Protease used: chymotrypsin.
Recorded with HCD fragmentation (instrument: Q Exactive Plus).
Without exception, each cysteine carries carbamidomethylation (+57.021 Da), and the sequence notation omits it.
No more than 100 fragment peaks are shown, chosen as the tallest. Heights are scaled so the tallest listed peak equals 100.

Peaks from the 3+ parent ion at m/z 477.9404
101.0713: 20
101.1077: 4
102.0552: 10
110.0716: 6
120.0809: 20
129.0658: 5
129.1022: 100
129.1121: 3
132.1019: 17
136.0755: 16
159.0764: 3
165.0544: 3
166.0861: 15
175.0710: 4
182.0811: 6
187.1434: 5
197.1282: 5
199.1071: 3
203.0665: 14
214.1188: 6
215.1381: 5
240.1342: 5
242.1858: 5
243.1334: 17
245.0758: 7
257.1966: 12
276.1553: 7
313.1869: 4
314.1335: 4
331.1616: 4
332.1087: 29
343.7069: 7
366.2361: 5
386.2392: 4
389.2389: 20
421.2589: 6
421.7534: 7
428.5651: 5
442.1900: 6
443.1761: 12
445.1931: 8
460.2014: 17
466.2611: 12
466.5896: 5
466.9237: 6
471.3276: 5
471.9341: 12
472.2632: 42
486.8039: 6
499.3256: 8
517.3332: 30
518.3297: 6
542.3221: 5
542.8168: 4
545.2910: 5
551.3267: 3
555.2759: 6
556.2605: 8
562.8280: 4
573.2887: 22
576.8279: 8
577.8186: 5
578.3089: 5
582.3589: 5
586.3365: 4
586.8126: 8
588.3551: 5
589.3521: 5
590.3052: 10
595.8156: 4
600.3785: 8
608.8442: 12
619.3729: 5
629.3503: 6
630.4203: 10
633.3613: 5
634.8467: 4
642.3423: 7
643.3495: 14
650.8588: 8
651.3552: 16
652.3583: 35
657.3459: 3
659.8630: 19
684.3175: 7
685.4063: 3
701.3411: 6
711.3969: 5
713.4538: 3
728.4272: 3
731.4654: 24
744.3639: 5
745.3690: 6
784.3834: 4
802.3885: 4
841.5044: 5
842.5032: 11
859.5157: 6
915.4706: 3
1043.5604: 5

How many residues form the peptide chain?
The peptide is 12 residues long.

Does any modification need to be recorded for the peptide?
None.

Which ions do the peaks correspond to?
imm Q = 101.0713 | a1 = 101.1077 | imm E = 102.0552 | y1 = 132.1019 | b3++ = 166.0861 | SD-CO internal = 175.0710 | TI-CO internal = 187.1434 | TI-H2O internal = 197.1282 | b2-NH3 = 199.1071 | SD internal = 203.0665 | TI internal = 215.1381 | IK internal = 242.1858 | y2-H2O = 243.1334 | DE internal = 245.0758 | KK internal = 257.1966 | b3-NH3 = 314.1335 | b3 = 331.1616 | SDE internal = 332.1087 | y6++ = 366.2361 | KKE internal = 386.2392 | y3 = 389.2389 | y7-H2O++ = 421.2589 | y7-NH3++ = 421.7534 | b4-H2O = 442.1900 | b4-NH3 = 443.1761 | SDEL internal = 445.1931 | b4 = 460.2014 | TIKK internal = 471.3276 | prec-H2O+++ = 471.9341 | prec-NH3+++ = 472.2632 | y8++ = 486.8039 | y4-H2O = 499.3256 | y4 = 517.3332 | y9-H2O++ = 542.3221 | y9-NH3++ = 542.8168 | a5 = 545.2910 | y9++ = 551.3267 | b5-H2O = 555.2759 | b5-NH3 = 556.2605 | b5 = 573.2887 | b10-NH3++ = 577.8186 | b10++ = 586.3365 | y10++ = 608.8442 | y5 = 630.4203 | b11-NH3++ = 642.3423 | y11-H2O++ = 643.3495 | b11++ = 650.8588 | y11++ = 652.3583 | b6-NH3 = 684.3175 | b6 = 701.3411 | y6-H2O = 713.4538 | y6 = 731.4654 | b7-H2O = 784.3834 | b7 = 802.3885 | y7-H2O = 841.5044 | y7-NH3 = 842.5032 | y7 = 859.5157 | b8 = 915.4706 | b9 = 1043.5604

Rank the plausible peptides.
KSDELQTIKKEL, probability 99%

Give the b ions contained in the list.
b3, b4, b5, b6, b7, b8, b9, b10 and b11.

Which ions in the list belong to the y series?
y1, y3, y4, y5, y6, y7, y8, y9, y10 and y11.

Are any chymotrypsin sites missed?
1 left uncut: after L5.

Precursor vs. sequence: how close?
The m/z should be 477.9400 in theory, so the error is +0.9 ppm.